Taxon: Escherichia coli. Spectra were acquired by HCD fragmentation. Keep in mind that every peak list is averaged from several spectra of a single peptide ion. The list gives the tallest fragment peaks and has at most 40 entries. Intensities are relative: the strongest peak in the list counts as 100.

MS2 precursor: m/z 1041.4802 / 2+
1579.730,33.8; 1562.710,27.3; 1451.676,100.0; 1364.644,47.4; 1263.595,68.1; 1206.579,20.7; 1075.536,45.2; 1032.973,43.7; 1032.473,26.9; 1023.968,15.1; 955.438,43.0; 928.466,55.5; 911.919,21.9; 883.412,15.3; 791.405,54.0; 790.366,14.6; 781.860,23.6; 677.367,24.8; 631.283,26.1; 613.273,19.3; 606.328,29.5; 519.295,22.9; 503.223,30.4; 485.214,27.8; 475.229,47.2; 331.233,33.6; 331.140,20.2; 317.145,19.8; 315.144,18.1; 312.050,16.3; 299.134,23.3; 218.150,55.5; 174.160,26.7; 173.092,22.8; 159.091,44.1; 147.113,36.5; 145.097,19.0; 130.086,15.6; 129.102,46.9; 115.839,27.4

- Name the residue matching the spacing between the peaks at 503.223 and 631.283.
  Difference 128.060, in line with glutamine (Q) (residue mass 128.059).

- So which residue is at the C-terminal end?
  K = lysine.

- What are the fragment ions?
  129.102  y1-18
130.086  y1-17
145.097  a2
147.113  y1
159.091  immonium W
173.092  b2
218.150  y2
299.134  b4-18
315.144  int(WQ)
317.145  b4
331.140  int(SGW)
331.233  y3
475.229  a5
485.214  b5-18
503.223  b5
519.295  y5
606.328  y6
613.273  b6-18
631.283  b6
677.367  y7
781.860  y15-17(2+)
790.366  y15(2+)
791.405  y8
883.412  y16(2+)
911.919  y17(2+)
928.466  y9
955.438  y18(2+)
1032.473  prec-18(2+)
1032.973  prec-17(2+)
1075.536  y10
1206.579  y11
1263.595  y12
1364.644  y13
1451.676  y14
1562.710  y15-17
1579.730  y15

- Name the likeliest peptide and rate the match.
  TASGWQSTGMFHNASGMLAK
Confidence in the match: 99%

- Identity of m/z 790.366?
  Peak m/z 790.366 -> y15(2+): the last 15 residues (QSTGMFHNASGMLAK), charge 2+.

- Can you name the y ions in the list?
  y1, y2, y3, y5, y6, y7, y8, y9, y10, y11, y12, y13, y14, y15, y16, y17 and y18.

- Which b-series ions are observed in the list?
  b2, b4, b5 and b6.

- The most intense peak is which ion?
  At m/z 1451.676: y14, corresponding to the last 14 residues (STGMFHNASGMLAK), charge 1+.